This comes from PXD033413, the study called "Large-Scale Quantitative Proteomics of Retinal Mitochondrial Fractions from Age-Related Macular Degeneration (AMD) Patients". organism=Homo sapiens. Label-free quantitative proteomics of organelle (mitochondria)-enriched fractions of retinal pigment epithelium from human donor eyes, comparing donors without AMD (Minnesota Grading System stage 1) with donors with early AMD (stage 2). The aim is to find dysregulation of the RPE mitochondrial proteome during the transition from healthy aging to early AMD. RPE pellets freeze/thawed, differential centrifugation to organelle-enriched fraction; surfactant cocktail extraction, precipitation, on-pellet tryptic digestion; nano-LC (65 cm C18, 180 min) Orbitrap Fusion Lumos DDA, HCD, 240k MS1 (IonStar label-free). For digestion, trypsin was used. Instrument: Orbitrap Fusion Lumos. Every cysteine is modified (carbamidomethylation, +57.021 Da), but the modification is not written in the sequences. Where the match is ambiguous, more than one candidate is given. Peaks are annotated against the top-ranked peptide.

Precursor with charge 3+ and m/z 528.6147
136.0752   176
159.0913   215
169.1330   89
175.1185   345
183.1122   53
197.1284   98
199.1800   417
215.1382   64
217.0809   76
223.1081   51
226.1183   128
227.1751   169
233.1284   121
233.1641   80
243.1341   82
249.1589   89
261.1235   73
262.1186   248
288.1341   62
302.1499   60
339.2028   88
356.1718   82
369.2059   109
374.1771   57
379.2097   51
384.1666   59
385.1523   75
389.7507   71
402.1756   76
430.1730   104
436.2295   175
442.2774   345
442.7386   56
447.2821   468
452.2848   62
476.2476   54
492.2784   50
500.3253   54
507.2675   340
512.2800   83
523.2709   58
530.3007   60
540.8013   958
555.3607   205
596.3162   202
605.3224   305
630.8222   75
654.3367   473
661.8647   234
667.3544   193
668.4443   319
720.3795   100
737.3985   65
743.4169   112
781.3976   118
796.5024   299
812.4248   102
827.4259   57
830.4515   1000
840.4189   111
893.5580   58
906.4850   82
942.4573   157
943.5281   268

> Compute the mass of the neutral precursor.
By the relation M = (m/z − 1.00728) × 3, M is 1582.822 Da.

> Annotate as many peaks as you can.
175.1185  y1
737.3985  y6
369.2059  y6++
442.7386  y7++
492.2784  y8++
540.8013  y9++
605.3224  y10++
661.8647  y11++
262.1186  b3
720.3795  y6-NH3
596.3162  y10-H2O++

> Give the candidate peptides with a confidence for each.
GGFLEPVFPPRPDR
Confidence in the match: 0.99
Other possibilities: n/a
Apparently also in the isolation window: GGTWFAGFGR (2+), giving y3 379.2097, b4 402.1756, y4 436.2295, y5 507.2675, y6 654.3367, y7 840.4189